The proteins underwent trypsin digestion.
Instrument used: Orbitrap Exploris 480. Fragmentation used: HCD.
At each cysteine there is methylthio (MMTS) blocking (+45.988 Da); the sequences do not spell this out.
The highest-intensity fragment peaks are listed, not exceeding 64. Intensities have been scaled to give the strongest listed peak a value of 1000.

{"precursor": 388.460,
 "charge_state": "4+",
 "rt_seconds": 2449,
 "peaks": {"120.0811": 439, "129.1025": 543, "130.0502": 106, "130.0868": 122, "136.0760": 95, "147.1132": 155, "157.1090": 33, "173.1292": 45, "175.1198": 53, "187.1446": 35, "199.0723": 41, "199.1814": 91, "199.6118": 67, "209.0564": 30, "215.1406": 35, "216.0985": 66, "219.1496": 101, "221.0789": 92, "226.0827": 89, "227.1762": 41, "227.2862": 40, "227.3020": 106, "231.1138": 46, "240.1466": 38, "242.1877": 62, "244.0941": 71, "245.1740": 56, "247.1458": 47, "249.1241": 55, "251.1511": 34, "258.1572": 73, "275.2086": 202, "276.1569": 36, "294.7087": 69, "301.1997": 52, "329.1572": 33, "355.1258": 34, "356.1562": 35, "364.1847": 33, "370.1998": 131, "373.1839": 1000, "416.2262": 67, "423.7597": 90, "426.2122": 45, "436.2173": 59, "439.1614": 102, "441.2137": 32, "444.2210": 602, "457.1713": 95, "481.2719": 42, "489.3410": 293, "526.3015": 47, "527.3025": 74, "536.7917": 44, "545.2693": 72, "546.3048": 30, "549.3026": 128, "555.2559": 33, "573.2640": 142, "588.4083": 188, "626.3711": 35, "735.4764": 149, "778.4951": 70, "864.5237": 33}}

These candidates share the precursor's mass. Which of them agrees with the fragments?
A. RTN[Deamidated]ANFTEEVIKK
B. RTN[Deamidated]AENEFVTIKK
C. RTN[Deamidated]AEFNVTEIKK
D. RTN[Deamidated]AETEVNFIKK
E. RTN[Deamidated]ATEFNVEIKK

The peptide is RTN[Deamidated]AENEFVTIKK (B).

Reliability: 99%
Assignments:
373.18  b3+
444.22  b4+
129.10  y1-H2O+
120.08  imm(F)
489.34  y4+
275.21  y2+
588.41  y5+
147.11  y1+
735.48  y6+
573.26  b5+
130.09  y1-NH3+
219.15  int. FV-CO
423.76  y7-H2O++
226.08  int. EN-H2O
258.16  b2+
545.27  a5+
244.09  int. EN
294.71  y5++
416.23  a4+
216.10  int. EN-CO
242.19  int. IK
245.17  y4++
247.15  int. FV
426.21  b4-H2O+
481.27  y8-NH3++
240.15  b2-H2O+
187.14  int. TI-CO
356.16  b3-NH3+
215.14  int. TI
864.52  y7+
555.26  b5-H2O+